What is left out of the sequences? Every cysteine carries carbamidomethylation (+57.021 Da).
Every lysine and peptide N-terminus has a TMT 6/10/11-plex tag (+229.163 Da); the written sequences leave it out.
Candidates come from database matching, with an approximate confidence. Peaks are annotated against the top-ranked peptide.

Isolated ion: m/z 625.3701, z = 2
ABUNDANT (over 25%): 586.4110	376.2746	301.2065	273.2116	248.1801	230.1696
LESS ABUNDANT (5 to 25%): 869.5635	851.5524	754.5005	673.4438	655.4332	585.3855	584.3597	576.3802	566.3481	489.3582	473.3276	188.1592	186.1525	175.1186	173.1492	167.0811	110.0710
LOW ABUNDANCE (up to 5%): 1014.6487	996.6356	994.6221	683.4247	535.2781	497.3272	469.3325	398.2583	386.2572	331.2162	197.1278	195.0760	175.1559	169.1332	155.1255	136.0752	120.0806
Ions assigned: 230.1696 -> tag ion | 301.2065 -> b1 | 376.2746 -> y1 | 273.2116 -> a1 | 586.4110 -> y3 | 851.5524 -> y6-H3PO4 | 576.3802 -> p-H3PO4++ | 566.3481 -> b4-H3PO4 | 655.4332 -> y4-H3PO4 | 489.3582 -> y2 | 754.5005 -> y5-H3PO4 | 398.2583 -> b2 | 497.3272 -> b3 | 469.3325 -> a3 | 169.1332 -> internal-PV-CO | 197.1278 -> internal-PV
Match: APVS[Phospho]PLK
Chance of being right: 0.99
Calculated mass: 1248.7249 Da | Cleavages seen: 6 of 6 | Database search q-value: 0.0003 | Protein match: Ribosomal protein S6 kinase beta-2 (RPS6KB2, Q9UBS0) | Position in protein: 420-426 | Protein's organism: Homo sapiens | Precursor neutral mass: 1248.726 Da | Order not shown by the fragments: none

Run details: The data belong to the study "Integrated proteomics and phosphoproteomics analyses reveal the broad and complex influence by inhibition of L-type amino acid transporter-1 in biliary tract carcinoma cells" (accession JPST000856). Sample: Homo sapiens. Sample conditions: strain: HuCCT1; material: biliary tract cancer cells; extract: IMAC phosphopeptide enrichment. Digested with trypsin. Instrument: Q Exactive.